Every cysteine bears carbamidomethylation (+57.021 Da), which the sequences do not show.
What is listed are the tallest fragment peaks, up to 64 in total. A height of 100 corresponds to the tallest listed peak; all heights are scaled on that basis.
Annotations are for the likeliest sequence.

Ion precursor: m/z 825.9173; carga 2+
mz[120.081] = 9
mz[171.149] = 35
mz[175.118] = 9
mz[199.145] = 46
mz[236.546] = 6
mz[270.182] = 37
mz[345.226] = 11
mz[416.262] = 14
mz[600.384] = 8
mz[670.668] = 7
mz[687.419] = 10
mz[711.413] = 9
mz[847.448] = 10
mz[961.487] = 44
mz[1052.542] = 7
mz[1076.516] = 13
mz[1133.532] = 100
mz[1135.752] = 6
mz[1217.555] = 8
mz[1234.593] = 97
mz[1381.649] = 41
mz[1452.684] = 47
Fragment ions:
immonium F	120.081
a2	171.149
y1	175.118
b2	199.145
b3	270.182
y3	345.226
y4	416.262
y6	600.384
y7	687.419
y8	847.448
y9	961.487
y10	1076.516
y11	1133.532
b12-H2O	1217.555
y12	1234.593
y13	1381.649
y14	1452.684
Call: VVAFTGDNCSALAGLR
Assignment confidence: 99%
Also possible: none found
Calculated monoisotopic mass: 1649.8195 Da | Error: +0.3 ppm | Intensity explained: 94% | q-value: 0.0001 | Measured neutral mass: 1649.820 Da | Order not fixed by the main ion series: A11-L12, G14-L15

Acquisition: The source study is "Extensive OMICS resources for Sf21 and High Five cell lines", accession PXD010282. Organisms in this study: Spodoptera frugiperda and Trichoplusia ni. Conditions of this sample: strain: High Five; material: cells; extract: tryptic peptides, high pH reversed-phase prefractionated; method: MaxQuant Andromeda peak list, HCD FTMS. Digested with trypsin. Charge deconvolution was applied to those fragments whose charge was readable.